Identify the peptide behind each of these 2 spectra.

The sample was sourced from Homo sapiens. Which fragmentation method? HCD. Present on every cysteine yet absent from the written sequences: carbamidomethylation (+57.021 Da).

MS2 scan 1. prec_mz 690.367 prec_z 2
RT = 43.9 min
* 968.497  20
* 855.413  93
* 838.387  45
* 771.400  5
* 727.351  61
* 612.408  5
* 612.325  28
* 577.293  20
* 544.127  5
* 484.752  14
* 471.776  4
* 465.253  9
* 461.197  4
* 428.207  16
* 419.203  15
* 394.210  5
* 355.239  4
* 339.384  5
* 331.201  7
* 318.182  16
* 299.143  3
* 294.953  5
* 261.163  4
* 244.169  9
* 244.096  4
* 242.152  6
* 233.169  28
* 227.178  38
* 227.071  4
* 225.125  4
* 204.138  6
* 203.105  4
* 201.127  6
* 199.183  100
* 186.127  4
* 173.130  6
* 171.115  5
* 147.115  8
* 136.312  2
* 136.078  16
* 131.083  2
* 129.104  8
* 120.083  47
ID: (ac)-QKLLQDFFNGK (confidence 90%)
Modifications: acetylation on the N-terminus; Precursor neutral mass: 1378.719 Da; Order taken from the database: Q1-L3
Interpreted peaks: 199.183 is int. LL-CO; 855.413 is y7; 727.351 is y6; 120.083 is imm(F); 838.387 is y7-NH3; 227.178 is int. LL; 612.325 is y5; 968.497 is y8; 318.182 is y3; 428.207 is y7^2; 419.203 is y7-H2O^2; 484.752 is y8^2; 465.253 is y4; 129.104 is y1-H2O; 147.115 is y1; 204.138 is y2; 242.152 is int. LQ; 355.239 is int. LLQ; 244.096 is int. QD; 186.127 is y2-H2O

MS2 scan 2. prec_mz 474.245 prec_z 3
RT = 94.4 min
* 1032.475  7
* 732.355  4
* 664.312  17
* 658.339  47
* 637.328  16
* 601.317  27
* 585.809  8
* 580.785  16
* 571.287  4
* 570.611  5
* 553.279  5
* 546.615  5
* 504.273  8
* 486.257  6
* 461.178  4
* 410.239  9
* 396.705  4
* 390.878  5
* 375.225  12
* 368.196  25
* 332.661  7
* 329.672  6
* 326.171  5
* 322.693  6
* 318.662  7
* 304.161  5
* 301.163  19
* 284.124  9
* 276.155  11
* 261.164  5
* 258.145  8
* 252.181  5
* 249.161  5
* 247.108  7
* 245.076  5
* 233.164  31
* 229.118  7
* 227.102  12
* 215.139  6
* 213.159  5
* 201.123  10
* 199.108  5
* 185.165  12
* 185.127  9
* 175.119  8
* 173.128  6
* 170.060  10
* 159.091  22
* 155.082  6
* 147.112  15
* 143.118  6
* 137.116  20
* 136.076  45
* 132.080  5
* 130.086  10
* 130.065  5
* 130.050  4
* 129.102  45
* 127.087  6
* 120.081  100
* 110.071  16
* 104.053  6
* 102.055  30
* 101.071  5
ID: FLKDCVGPEVEK (confidence 99%)
Modifications: only the fixed ones; Precursor neutral mass: 1419.713 Da; Order taken from the database: P8-E9
Interpreted peaks: 120.081 is imm(F); 658.339 is y6; 129.102 is y1-H2O; 233.164 is a2; 102.055 is imm(E); 601.317 is y5; 301.163 is y5^2; 664.312 is b5; 580.785 is y10^2; 637.328 is y11^2; 147.112 is y1; 375.225 is y3; 227.102 is int. PE; 276.155 is y2; 201.123 is int. EV-CO; 130.086 is y1-NH3; 284.124 is int. GPE; 504.273 is b4; 258.145 is y2-H2O; 229.118 is int. EV; 1032.475 is y9; 332.661 is b5^2; 329.672 is y6^2; 155.082 is int. GP; 127.087 is int. GP-CO; 486.257 is y4-H2O; 261.164 is b2; 326.171 is int. PEV; 199.108 is int. PE-CO